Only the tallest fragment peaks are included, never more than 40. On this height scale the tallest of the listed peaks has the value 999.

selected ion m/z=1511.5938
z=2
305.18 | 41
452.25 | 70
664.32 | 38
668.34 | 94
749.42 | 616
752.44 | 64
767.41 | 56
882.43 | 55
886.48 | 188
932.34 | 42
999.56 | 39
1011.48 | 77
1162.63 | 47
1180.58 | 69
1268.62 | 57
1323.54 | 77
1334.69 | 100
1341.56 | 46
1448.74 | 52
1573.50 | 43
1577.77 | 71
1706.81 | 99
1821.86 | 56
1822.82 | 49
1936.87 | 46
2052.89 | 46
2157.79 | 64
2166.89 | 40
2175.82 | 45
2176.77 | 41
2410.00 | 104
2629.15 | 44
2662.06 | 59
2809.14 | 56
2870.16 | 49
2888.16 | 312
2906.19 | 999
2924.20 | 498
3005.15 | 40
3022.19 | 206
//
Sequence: S(ph)GVSSDNEDDDDEEDGNYLHPSLFASK [65%]; SGVS(ph)SDNEDDDDEEDGNYLHPSLFASK [20%]; SGVSS(ph)DNEDDDDEEDGNYLHPSLFASK [15%]
From protein: Splicing factor, suppressor of white-apricot homolog (SFSWAP, Q12872)
Annotated peaks for the leading candidate: [(305.18, "y3"), (452.25, "y4"), (749.42, "y7"), (886.48, "y8"), (999.56, "y9"), (1162.63, "y10"), (1448.74, "y13"), (1577.77, "y14"), (1706.81, "y15"), (1821.86, "y16"), (1936.87, "y17"), (2166.89, "y19"), (2175.82, "b20-H3PO4"), (2410.00, "y21"), (3022.19, "parent")]

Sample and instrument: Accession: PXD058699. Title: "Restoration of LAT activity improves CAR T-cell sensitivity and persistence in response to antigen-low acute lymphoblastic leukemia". Material from Homo sapiens was analysed. Protein cleavage by trypsin. Spectra from Q Exactive HF-X. Processing: isotope clusters collapsed and converted to charge 1; other peaks left as measured.